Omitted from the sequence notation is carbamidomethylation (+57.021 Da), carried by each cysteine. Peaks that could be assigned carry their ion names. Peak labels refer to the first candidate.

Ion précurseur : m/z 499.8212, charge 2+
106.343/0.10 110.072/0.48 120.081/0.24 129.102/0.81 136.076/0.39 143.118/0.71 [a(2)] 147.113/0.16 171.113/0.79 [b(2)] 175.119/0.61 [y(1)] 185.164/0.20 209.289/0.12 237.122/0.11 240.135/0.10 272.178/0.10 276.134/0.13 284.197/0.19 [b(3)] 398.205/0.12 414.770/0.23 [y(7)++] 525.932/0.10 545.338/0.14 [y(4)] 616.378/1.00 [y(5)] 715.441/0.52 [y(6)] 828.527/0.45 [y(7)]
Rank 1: AVLVALKER
How sure: high, 99%
Modifications: none; Elemental formula: C45H83N13O12; Theoretical neutral mass: 997.6284 Da; Matched intensity: 59%; Cleavages seen: 5 of 8; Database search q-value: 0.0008; Protein's organism: Homo sapiens; Stretches of unproven order: A1-V2, L6-E8

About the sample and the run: The sample was prepared from Homo sapiens. Sample details: run type: fraction series; material: kidney cortex biopsy, pooled; fraction: gel slice 06. Digestion protease: trypsin. Spectra from Q Exactive HF.